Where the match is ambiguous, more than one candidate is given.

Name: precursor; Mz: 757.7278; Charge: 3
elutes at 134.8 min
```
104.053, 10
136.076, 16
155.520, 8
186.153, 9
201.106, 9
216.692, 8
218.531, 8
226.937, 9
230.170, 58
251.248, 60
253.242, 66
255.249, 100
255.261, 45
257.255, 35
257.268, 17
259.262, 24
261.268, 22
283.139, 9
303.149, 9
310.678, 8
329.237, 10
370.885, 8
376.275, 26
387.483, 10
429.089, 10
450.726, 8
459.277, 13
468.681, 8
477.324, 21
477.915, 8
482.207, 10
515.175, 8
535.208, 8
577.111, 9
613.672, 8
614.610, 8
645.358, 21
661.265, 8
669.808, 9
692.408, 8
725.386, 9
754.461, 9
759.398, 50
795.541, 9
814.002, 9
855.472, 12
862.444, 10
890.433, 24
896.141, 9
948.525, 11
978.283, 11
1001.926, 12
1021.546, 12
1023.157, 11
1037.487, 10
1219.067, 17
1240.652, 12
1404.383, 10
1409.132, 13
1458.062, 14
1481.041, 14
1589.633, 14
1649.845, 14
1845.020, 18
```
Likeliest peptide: (tmt)-TAGWNMPMGQIYSQTK(tmt)
Confidence in the match: 99%
PTMs: a TMT 6/10/11-plex tag on the N-terminus and a TMT 6/10/11-plex tag on K16; Matched intensity: 25%; Bonds covered: 8 of 15; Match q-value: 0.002; Source protein: Serotransferrin (A0A3Q2DRA0); Organism: Cyprinodon variegatus; Neutral mass: 2270.162 Da; Stretches of unproven order: T1-G3, P7-I11, S13-Q14
Fragment ions:
```
104.053, 10 immonium M
136.076, 16 immonium Y
155.520, 8 unassigned
186.153, 9 unassigned
201.106, 9 unassigned
216.692, 8 unassigned
218.531, 8 unassigned
226.937, 9 unassigned
230.170, 58 tag ion
251.248, 60 unassigned
253.242, 66 unassigned
255.249, 100 unassigned
255.261, 45 unassigned
257.255, 35 unassigned
257.268, 17 unassigned
259.262, 24 unassigned
261.268, 22 unassigned
283.139, 9 unassigned
303.149, 9 unassigned
310.678, 8 unassigned
329.237, 10 unassigned
370.885, 8 unassigned
376.275, 26 y(1)
387.483, 10 unassigned
429.089, 10 unassigned
450.726, 8 unassigned
459.277, 13 b(3)
468.681, 8 unassigned
477.324, 21 y(2)
477.915, 8 unassigned
482.207, 10 unassigned
515.175, 8 unassigned
535.208, 8 unassigned
577.111, 9 unassigned
613.672, 8 unassigned
614.610, 8 unassigned
645.358, 21 b(4)
661.265, 8 unassigned
669.808, 9 unassigned
692.408, 8 y(4)
725.386, 9 unassigned
754.461, 9 unassigned
759.398, 50 b(5)
795.541, 9 unassigned
814.002, 9 unassigned
855.472, 12 y(5)
862.444, 10 a(6)
890.433, 24 b(6)
896.141, 9 unassigned
948.525, 11 unassigned
978.283, 11 unassigned
1001.926, 12 unassigned
1021.546, 12 unassigned
1023.157, 11 unassigned
1037.487, 10 unassigned
1219.067, 17 unassigned
1240.652, 12 unassigned
1404.383, 10 unassigned
1409.132, 13 unassigned
1458.062, 14 unassigned
1481.041, 14 unassigned
1589.633, 14 unassigned
1649.845, 14 unassigned
1845.020, 18 unassigned
```

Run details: Organism of origin: Cyprinodon variegatus. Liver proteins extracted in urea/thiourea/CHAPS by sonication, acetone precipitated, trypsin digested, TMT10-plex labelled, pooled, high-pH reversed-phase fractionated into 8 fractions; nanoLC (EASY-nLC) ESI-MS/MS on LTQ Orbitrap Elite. Sample conditions: run type: fraction series; material: liver; sex: male; TMT mix: 5 ethinyl estradiol 100 ng/L pools and 5 solvent control (DMSO) pools; time: 7 days exposure. The protease here was trypsin. Spectrometer: LTQ Orbitrap Elite.